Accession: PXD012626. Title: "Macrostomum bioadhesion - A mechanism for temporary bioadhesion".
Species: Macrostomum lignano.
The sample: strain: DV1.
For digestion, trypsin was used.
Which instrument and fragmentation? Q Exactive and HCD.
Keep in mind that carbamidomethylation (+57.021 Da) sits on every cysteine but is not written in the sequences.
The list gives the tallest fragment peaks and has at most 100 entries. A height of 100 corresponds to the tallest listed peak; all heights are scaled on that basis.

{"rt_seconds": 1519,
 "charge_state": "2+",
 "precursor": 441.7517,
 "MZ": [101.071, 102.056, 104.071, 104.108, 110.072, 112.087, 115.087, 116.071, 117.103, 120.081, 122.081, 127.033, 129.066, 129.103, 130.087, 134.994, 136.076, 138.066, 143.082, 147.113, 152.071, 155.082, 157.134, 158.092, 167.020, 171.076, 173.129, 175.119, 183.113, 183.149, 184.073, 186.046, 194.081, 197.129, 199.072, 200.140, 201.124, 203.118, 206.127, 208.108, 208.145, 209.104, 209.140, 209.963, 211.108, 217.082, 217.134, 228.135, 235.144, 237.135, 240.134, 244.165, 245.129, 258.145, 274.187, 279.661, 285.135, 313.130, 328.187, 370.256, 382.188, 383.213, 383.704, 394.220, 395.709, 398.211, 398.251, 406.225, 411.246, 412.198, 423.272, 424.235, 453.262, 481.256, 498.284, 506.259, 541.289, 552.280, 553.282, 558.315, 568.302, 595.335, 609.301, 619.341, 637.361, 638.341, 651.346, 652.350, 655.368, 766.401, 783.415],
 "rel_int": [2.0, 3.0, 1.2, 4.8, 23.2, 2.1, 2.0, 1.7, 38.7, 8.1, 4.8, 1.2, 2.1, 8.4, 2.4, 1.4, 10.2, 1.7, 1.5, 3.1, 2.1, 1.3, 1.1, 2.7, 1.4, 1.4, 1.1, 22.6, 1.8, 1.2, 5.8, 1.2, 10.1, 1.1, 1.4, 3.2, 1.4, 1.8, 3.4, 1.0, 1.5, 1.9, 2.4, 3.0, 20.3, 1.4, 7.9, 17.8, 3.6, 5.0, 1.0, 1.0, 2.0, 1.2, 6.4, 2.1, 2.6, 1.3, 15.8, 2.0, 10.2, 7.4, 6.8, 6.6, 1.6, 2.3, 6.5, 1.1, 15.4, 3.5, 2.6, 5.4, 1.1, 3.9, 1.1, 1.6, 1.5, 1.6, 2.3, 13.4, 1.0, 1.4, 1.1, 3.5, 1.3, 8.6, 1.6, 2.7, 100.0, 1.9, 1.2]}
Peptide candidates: {"VQPFHVR": 0.99}
Chemical formula: C41H63N13O9; Calculated mass: 881.4872 Da; Precursor error: +1.9 ppm; Share of listed intensity explained: 62%; Bond coverage: 5 of 6; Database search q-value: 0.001; Residues whose order the peaks leave open: V1-Q2
Assigned peaks:
175.119,y1+
274.187,y2+
411.246,y3+
558.315,y4+
279.661,y4++
655.368,y5+
328.187,y5++
228.135,b2+
158.092,y1-NH3+
394.220,y3-NH3+
541.289,y4-NH3+
638.341,y5-NH3+
766.401,y6-NH3+
383.704,y6-NH3++
211.108,b2-NH3+
200.140,a2+
209.140,internal HV-CO
217.134,internal PF-CO
237.135,internal HV
245.129,internal PF
285.135,internal FH
382.188,internal PFH
481.256,internal PFHV
101.071,imm Q
110.072,imm H
112.087,imm R-NH3
120.081,imm F